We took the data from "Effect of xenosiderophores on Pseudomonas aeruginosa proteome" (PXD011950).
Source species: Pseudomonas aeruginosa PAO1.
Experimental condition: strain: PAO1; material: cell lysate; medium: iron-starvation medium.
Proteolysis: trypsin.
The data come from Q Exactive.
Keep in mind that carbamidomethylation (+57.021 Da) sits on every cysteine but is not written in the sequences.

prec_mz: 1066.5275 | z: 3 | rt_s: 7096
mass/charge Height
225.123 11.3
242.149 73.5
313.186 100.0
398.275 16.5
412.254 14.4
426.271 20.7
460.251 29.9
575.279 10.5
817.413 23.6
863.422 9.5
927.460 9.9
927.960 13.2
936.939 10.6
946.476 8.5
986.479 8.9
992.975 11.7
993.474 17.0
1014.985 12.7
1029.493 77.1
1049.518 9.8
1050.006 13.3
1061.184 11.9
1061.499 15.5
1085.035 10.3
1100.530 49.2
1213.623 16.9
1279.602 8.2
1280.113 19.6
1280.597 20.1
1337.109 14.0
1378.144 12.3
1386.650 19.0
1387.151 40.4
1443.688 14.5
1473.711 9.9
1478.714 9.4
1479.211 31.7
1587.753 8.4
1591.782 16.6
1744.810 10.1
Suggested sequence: LQAIVDSAEKDGVHFDQMIAPDNKDGQQK
Match confidence: 0.99
Elemental formula: C136H217N39O48S
Theoretical neutral mass: 3196.5459 Da
Precursor mass error: +4.6 ppm
Intensity explained: 82%
Bonds covered: 14 of 28
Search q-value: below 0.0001
Taxon: Pseudomonas aeruginosa
Order taken from the database: L1-Q2, S7-F15, P21-D22, N23-K24, G26-K29
Labelled peaks: 460.25 y4; 575.28 y5; 817.41 y7; 1029.49 y9; 1100.53 y10; 1213.62 y11; 1587.75 y14; 1279.60 y23++; 1337.11 y24++; 1386.65 y25++; 1478.71 y27++; 242.15 b2; 313.19 b3; 426.27 b4; 863.42 b16++; 927.46 b17++; 992.98 b18++; 1049.52 b19++; 1085.04 b20++; 1378.14 y25-NH3++; 225.12 b2-NH3; 398.28 a4; 412.25 int QAIV; 927.96 b17++ iso1; 993.47 b18++ iso1; 1280.11 y23++ iso1; 1387.15 y25++ iso1; 1479.21 y27++ iso1